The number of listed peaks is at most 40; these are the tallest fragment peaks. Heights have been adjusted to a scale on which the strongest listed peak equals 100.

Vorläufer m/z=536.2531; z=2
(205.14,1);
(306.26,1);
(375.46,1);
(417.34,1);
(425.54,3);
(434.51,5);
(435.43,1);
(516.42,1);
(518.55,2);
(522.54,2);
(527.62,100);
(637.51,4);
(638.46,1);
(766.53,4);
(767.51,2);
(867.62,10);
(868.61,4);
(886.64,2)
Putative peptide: GFTEVDFEK, 0.90
Modifications: none
Molecular formula: C49H70N10O17
Monoisotopic mass: 1070.4920 Da
Mass error: -0.4 ppm
Intensity explained: 94%
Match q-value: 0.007
Peak assignments: 637.51 is y5, 766.53 is y6, 867.62 is y7, 434.51 is y7^2+, 306.26 is b3, 425.54 is y7-H2O^2+, 417.34 is b4-H2O, 516.42 is b5-H2O, 527.62 is precursor-H2O^2+, 638.46 is y5 iso1, 767.51 is y6 iso1, 868.61 is y7 iso1

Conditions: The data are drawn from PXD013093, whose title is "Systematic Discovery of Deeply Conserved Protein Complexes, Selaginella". The sample derives from Selaginella moellendorffii. Experimental condition: run type: fraction series; material: green tissue; extract: native protein extract, size exclusion chromatography; fraction: SEC fraction 23. Proteolysis: trypsin. The experiment used Orbitrap Fusion Lumos as its mass spectrometer. Fragment masses are of low resolution, good to about 0.5 m/z.